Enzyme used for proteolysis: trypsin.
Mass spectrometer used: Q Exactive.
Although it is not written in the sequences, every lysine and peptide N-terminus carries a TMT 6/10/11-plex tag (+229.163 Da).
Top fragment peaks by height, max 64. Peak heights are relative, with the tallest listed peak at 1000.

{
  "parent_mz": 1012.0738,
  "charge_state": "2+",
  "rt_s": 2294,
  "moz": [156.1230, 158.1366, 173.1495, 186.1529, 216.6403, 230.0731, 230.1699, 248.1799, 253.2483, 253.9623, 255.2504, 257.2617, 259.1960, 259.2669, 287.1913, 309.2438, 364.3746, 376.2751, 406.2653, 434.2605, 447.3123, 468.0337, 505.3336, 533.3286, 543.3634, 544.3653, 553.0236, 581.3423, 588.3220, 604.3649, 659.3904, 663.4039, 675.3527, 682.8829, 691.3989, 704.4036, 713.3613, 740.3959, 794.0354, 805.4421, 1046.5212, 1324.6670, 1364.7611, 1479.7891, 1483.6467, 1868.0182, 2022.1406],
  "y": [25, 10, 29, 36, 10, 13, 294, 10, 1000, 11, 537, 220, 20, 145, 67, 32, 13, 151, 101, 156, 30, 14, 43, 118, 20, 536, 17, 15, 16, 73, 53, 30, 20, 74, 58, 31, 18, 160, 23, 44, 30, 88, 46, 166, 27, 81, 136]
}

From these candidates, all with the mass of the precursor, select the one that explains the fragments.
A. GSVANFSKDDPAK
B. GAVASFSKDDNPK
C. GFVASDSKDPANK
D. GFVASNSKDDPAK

D

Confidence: 99%
Peak annotations:
| m/z | ion |
|---|---|
| 376.2751 | y1 |
| 447.3123 | y2 |
| 544.3653 | y3 |
| 659.3904 | y4 |
| 287.1913 | b1 |
| 434.2605 | b2 |
| 533.3286 | b3 |
| 604.3649 | b4 |
| 691.3989 | b5 |
| 805.4421 | b6 |
| 1364.7611 | b9 |
| 682.8829 | b9^2 |
| 1479.7891 | b10 |
| 740.3959 | b10^2 |
| 259.1960 | a1 |
| 406.2653 | a2 |
| 505.3336 | a3 |
| 663.4039 | a5 |
| 588.3220 | internal-KDD |
| 675.3527 | internal-SKDD |
| 230.1699 | whole tag |